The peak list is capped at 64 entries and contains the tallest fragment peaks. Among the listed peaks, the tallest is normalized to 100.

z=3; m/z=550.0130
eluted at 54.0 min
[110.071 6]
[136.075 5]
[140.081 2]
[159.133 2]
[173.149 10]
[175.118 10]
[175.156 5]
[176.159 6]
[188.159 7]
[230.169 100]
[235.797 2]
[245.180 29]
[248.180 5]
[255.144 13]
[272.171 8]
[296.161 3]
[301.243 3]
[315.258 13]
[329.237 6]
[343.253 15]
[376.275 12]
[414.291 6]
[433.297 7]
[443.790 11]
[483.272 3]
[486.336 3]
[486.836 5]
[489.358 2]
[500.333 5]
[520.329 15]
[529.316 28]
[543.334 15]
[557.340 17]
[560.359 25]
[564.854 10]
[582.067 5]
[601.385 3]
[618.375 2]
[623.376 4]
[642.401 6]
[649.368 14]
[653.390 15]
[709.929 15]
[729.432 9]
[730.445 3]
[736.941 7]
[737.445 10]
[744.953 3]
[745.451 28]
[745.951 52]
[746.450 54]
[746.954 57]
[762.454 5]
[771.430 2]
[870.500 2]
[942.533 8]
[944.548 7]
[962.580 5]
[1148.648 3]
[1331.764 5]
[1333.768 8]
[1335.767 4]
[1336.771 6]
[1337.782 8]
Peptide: (tmt)-IADK(tmt)IESGK(tmt) (0.99)
Molecular formula: C65[13C]12H133N14[15N]3O21
Mass error: -0.2 ppm
Intensity explained: 37%
Bond coverage: 8 of 8
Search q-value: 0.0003
Stretches of unproven order: none
Interpreted peaks:
376.28 → y1 +K(tmt)
433.30 → y2 +G
520.33 → y3 +S
649.37 → y4 +E
762.45 → y5 +I
560.36 → y6++ +K(tmt)
653.39 → y8++ +AD
343.25 → b1 +(tmt)-I
414.29 → b2 +A
529.32 → b3 +D
443.79 → b4++ +K(tmt)
500.33 → b5++ +I
564.85 → b6++ +E
315.26 → a1
230.17 → cleaved tag

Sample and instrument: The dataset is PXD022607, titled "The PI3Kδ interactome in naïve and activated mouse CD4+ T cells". In terms of species, the sample is from Mus musculus. Sample conditions: material: CD4+ T cell blasts; extract: streptavidin affinity purification; mixed: p110δ-AviTag vs control pull-down, unstimulated vs TCR-stimulated. The enzyme used for digestion was trypsin. The measurements used Q Exactive Plus as the mass spectrometer and HCD for fragmentation.